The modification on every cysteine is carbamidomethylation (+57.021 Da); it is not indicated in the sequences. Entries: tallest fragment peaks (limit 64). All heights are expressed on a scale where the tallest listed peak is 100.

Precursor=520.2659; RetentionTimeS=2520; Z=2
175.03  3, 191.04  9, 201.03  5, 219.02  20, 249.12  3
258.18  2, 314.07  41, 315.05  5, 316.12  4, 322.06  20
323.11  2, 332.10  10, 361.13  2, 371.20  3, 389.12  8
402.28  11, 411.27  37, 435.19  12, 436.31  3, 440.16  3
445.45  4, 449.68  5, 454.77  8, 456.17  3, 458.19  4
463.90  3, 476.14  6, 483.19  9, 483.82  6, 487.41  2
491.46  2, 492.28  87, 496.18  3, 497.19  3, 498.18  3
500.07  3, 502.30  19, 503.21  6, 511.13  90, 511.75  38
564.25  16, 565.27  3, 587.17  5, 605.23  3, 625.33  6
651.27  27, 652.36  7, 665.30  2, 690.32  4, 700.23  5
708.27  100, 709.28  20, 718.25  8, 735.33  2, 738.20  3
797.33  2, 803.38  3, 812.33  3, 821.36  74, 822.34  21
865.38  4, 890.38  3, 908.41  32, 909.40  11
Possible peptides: {"MSLGSELFR": "99%"}
Modified residues: none
Formula: C45H74N12O14S
Calculated monoisotopic mass: 1038.5168 Da
Backbone bonds with an ion: 8 of 8
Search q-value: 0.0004
Annotation: 175.03: y1 | 191.04: a2 | 201.03: b2-H2O | 219.02: b2 | 314.07: b3-H2O | 322.06: y2 | 332.10: b3 | 361.13: a4 | 371.20: b4-H2O | 389.12: b4 | 402.28: y7-H2O 2+ | 411.27: y7 2+ | 435.19: y3 | 436.31: y3 13C | 454.77: y8 2+ | 458.19: b5-H2O | 476.14: b5 | 511.13: precursor-H2O 2+ | 564.25: y4 | 565.27: y4 13C | 587.17: b6-H2O | 605.23: b6 | 651.27: y5 | 652.36: y5 13C | 700.23: b7-H2O | 708.27: y6 | 709.28: y6 13C | 718.25: b7 | 803.38: y7-H2O | 821.36: y7 | 822.34: y7 13C | 865.38: b8 | 890.38: y8-H2O | 908.41: y8 | 909.40: y8 13C

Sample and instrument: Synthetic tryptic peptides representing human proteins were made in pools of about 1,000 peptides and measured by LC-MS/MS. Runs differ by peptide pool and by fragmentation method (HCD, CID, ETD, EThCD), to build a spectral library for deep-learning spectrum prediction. Experimental condition: run type: standard; material: synthetic tryptic peptide pool. Recorded with CID fragmentation (instrument: Orbitrap Fusion ETD). The fragment scans are low resolution (about ±0.5 m/z). The peptides are synthetic standards.